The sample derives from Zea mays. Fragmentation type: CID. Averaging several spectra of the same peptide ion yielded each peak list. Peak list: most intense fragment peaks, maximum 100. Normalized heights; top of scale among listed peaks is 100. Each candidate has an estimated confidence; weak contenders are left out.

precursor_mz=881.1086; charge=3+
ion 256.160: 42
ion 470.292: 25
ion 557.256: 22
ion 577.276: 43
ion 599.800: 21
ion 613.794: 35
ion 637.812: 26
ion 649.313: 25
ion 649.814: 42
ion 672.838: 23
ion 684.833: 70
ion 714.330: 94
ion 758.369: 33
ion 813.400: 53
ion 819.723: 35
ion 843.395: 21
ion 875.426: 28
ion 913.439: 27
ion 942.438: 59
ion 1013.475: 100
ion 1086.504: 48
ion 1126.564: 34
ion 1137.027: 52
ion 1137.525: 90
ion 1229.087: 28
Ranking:
1) LAALTSMQHC(+57.02)LAAFLAEVHSEVDK [99%]
Molecular formula: C115H185N31O36S2; Calculated mass: 2640.3040 Da; Intensity explained: 92%; Backbone bonds with an ion: 16 of 23; Order taken from the database: S6-Q8, H9-C10, S20-K24
Interpreted peaks: 577.28 (y5), 714.33 (y6), 813.40 (y7), 942.44 (y8), 1013.48 (y9), 1126.56 (y10), 672.84 (y12 2+), 913.44 (y16 2+), 1086.50 (y19 2+), 1137.03 (y20 2+), 1229.09 (y22 2+), 819.72 (y22 3+), 843.40 (y23 3+), 256.16 (b3), 470.29 (b5), 557.26 (b10 2+), 613.79 (b11 2+), 649.31 (b12 2+), 684.83 (b13 2+), 758.37 (b14 2+), 875.43 (precursor-NH3 3+), 1137.53 (y20 2+ 13C)